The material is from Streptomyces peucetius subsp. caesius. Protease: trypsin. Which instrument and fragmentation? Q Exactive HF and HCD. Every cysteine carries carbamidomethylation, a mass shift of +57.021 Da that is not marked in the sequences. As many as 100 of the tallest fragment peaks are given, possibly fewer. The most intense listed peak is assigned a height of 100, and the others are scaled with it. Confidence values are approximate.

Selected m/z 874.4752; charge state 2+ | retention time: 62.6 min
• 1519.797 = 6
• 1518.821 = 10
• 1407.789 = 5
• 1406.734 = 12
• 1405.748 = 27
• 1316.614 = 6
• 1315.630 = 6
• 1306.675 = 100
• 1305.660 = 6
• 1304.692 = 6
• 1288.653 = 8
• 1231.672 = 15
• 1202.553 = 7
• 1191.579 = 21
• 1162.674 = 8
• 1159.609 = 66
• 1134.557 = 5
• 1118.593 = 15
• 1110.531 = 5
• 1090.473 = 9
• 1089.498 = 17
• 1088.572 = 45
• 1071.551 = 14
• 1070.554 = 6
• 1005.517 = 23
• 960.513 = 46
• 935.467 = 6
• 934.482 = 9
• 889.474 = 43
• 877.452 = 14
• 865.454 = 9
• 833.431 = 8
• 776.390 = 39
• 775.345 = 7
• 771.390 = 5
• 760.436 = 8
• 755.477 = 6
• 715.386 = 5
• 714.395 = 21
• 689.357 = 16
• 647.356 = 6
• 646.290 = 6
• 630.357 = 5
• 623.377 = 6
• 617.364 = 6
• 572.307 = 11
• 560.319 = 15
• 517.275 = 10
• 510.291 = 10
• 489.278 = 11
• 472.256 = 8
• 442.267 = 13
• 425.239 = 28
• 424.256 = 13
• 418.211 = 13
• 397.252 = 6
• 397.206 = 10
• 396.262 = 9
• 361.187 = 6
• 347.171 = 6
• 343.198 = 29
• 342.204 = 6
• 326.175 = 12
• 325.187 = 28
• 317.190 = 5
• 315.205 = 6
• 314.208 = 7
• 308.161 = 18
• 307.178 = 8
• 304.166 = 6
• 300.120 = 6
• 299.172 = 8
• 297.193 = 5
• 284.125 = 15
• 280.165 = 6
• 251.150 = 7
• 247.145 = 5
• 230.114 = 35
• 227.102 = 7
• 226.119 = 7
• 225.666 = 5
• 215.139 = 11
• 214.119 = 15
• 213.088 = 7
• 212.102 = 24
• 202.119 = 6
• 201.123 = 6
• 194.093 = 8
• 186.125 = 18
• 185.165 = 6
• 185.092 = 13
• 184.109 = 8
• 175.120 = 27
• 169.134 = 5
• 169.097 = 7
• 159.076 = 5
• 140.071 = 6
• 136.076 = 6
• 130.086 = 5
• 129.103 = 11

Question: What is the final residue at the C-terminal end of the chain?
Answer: R = arginine.

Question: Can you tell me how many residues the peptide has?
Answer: It contains 17 residues.

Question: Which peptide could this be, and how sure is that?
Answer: QTLVFAQALSEATAAAR - firm

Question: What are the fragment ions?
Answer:
175.120  y1
201.123  int. LS
202.119  a2
212.102  b2-H2O
213.088  b2-NH3
214.119  int. AAA
215.139  int. TL
230.114  b2
247.145  int. VF
314.208  int. TLV
315.205  a3
317.190  y3
325.187  b3-H2O
326.175  b3-NH3
343.198  b3
347.171  int. FAQ
418.211  int. FAQA
424.256  b4-H2O
425.239  b4-NH3
442.267  b4
472.256  y5-NH3
489.278  y5
560.319  y6
572.307  b5-NH3
689.357  y7
776.390  y8
889.474  y9
960.513  y10
1070.554  y11-H2O
1071.551  y11-NH3
1088.572  y11
1159.609  y12
1306.675  y13
1405.748  y14
1518.821  y15

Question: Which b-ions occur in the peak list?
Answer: b2, b3 and b4.

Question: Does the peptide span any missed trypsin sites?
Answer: No missed cleavages.